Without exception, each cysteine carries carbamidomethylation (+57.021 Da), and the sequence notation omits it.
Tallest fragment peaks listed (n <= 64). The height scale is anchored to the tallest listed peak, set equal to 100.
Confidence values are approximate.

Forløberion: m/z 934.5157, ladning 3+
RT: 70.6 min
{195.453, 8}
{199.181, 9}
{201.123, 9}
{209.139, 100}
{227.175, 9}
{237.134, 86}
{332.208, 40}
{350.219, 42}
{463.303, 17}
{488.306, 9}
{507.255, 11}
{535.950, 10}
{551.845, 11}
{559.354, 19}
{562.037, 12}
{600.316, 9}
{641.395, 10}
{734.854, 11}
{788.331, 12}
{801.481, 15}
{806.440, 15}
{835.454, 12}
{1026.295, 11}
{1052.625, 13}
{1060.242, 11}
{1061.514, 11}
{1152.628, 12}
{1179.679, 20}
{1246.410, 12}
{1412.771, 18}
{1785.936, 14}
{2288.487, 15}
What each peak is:
- 559.35: y5
- 801.48: y7
- 1179.68: y10
- 237.13: b2
- 350.22: b3
- 463.30: b4
- 806.44: b7
- 332.21: b3-H2O
- 209.14: a2
- 199.18: int(II-CO)
- 201.12: int(VT)
- 227.18: int(II)
Peptide: HVIIVEDIVDTGVTMQHLLELLSAR
Probability correct: 0.90
Modifications: none; Mass error: +3.4 ppm; Intensity explained: 62%; Cleavages seen: 7 of 24; Source protein: Hypoxanthine phosphoribosyltransferase (hpt, B5Y900); Residues: 97-121; Protein's organism: Coprothermobacter proteolyticus; Precursor neutral mass: 2800.525 Da; Residues the ladder does not order: H1-V2, V5-D7, I8-M15, Q16-L18, L19-E20, L21-R25

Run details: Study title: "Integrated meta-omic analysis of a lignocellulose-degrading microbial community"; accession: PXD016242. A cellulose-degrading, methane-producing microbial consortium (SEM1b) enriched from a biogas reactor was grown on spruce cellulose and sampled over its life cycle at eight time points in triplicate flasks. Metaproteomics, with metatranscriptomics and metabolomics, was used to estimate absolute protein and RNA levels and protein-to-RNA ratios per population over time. Sample conditions: organism: SEM1b microbial consortium (Ruminiclostridium thermocellum, Coprothermobacter proteolyticus, Methanothermobacter thermautotrophicus and others); material: cells from culture; medium: spruce cellulose medium; time: 13 h. Digestion protease: trypsin. Instrument: Q Exactive (fragmentation by HCD).